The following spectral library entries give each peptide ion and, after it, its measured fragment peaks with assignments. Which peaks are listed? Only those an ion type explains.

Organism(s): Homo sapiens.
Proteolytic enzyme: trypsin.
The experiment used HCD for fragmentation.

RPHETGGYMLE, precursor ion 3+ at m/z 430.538
102.06 279 immonium E
104.05 835 immonium M
110.07 221 immonium H
130.05 384 y1-H2O
136.08 972 immonium Y
148.06 999 y1
254.16 128 b2
261.14 191 y2
368.18 258 b7^2+
449.71 364 b8^2+
515.24 114 b9^2+
735.35 501 b7
870.43 260 a8
898.42 990 b8
1001.47 197 a9
1029.46 320 b9
Posterior probability: 99%

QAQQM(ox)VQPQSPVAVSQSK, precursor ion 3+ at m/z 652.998
147.11 46 y1
173.09 87 y3-NH3^2+
183.08 85 b2-NH3
258.14 43 int. AVS
268.17 44 int. PVA
295.14 94 int. PQS-H2O
311.13 363 b3-NH3
313.15 331 int. PQS
328.16 73 b3
375.17 185 int. QM(ox)V
408.23 472 y8^2+
439.19 287 b4-NH3
449.24 242 y4
451.75 87 y9^2+
503.23 117 int. QQM(ox)V
548.30 217 y5
555.30 78 y11-H2O^2+
564.31 558 y11^2+
586.23 999 b5-NH3
619.34 591 y6
685.30 425 b6-NH3
718.40 94 y7
813.35 98 b7-NH3
815.46 856 y8
902.49 598 y9
1127.60 317 y11
Posterior probability: 99%

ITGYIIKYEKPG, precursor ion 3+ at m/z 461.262
102.06 178 immonium E
136.08 393 immonium Y
173.09 999 y2
187.14 481 a2
197.13 56 b2-H2O
215.14 280 b2
301.19 116 y3
322.14 310 int. TGY
334.18 190 int. GYI
407.23 106 a4
421.21 96 int. KYE
435.22 192 b4
474.28 50 y8^2+
548.31 81 b5
549.30 155 int. KYEK
584.33 250 y10^2+
593.29 159 y5
634.85 445 y11^2+
661.39 106 b6
721.39 229 y6
834.47 189 y7
947.56 58 y8
Posterior probability: 99%

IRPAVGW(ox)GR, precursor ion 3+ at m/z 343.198
72.08 999 immonium V
86.10 422 immonium L/I
112.09 34 immonium R-NH3
141.10 30 int. PA-CO
158.09 35 y1-NH3
169.10 37 int. PA
175.12 108 y1
215.11 42 y2-NH3
219.64 35 b4^2+
232.14 222 y2
253.17 116 b2-NH3
260.10 35 int. GW(ox)
270.19 81 b2
410.29 154 a4
416.20 80 y3-H2O
434.22 119 y3
438.28 787 b4
457.75 43 y8^2+
473.23 140 y4-H2O
491.24 575 y4
509.36 81 a5
537.35 77 b5
566.38 34 a6
594.38 73 b6
Posterior probability: 90%